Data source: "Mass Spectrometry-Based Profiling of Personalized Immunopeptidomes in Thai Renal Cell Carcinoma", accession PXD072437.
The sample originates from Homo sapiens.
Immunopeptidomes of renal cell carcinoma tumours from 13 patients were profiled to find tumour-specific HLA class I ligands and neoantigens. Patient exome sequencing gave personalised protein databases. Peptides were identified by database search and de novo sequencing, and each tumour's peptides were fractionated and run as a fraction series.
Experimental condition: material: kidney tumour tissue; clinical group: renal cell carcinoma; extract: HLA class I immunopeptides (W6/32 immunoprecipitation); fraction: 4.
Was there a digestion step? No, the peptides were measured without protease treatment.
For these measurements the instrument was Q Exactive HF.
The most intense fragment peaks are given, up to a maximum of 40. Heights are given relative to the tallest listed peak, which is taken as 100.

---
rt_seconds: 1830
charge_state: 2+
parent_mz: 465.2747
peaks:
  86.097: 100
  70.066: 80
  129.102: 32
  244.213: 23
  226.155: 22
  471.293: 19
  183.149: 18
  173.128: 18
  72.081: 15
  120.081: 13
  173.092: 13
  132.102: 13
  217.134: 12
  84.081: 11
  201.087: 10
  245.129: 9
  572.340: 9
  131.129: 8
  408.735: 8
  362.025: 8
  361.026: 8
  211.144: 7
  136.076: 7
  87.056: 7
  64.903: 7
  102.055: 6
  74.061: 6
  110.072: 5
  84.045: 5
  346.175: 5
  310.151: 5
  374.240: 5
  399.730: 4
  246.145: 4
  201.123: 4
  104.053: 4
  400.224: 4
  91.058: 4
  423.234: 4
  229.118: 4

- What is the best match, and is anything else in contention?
  LPFTPKNI (confident)

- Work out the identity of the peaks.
  132.102 y1; 246.145 y2; 374.240 y3; 471.293 y4; 572.340 y5; 408.735 y7++; 211.144 b2; 399.730 b7++; 229.118 y2-NH3; 400.224 y7-NH3++; 183.149 a2; 217.134 PF-CO internal; 226.155 PK internal; 245.129 PF internal; 346.175 PFT internal; 70.066 immonium P; 74.061 immonium T; 84.081 immonium K-NH3; 86.097 immonium L/I; 87.056 immonium N; 120.081 immonium F

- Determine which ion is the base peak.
  Identity of m/z 86.097: immonium L/I - the immonium ion of leucine or isoleucine.

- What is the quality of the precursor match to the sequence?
  The computed m/z is 465.2764; the error is therefore -3.6 ppm.

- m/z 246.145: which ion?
  The peak at m/z 246.145 comes from y2, that is, the last 2 residues (NI), charge 1+.